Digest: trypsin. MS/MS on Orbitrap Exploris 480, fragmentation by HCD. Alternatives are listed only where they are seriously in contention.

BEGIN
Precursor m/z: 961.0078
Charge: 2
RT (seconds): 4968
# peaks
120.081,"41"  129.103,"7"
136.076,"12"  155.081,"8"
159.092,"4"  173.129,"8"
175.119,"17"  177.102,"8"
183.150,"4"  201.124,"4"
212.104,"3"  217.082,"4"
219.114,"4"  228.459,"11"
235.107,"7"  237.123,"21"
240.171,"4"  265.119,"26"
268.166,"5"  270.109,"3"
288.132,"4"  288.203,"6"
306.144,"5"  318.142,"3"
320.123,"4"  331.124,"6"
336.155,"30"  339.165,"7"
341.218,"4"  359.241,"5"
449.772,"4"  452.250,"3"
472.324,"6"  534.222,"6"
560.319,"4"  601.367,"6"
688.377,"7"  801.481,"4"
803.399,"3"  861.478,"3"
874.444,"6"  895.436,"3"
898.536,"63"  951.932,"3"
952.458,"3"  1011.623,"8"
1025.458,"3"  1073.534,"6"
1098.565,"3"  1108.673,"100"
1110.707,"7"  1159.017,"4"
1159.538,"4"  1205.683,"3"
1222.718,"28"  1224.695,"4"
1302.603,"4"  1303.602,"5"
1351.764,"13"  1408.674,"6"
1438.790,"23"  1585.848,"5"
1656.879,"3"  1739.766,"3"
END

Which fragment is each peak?
175.119	y1 +R
288.203	y2 +I
359.241	y3 +A
472.324	y4 +I
601.367	y5 +E
801.481	y7 +TV
898.536	y8 +P
449.772	y8++
1011.623	y9 +L
1108.673	y10 +P
1222.718	y11 +N
1351.764	y12 +E
1438.790	y13 +S
1585.848	y14 +F
265.119	b2 +TY
336.155	b3 +A
1205.683	y11-NH3
318.142	b3-H2O
237.123	a2
173.129	int TV-CO
201.124	int TV
212.104	int NP
217.082	int SE
219.114	int AF
235.107	int YA
288.132	int AFS-H2O
306.144	int AFS
331.124	int SEN
120.081	imm. F
136.076	imm. Y

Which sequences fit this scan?
TYAFSENPLPTVEIAIR
P(correct): 99%

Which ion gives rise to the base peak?
Peak m/z 1108.673 -> y10: the last 10 residues (PLPTVEIAIR), charge 1+.

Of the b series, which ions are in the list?
b2 and b3.

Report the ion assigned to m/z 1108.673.
m/z 1108.673 is due to y10, that is, the last 10 residues (PLPTVEIAIR), charge 1+.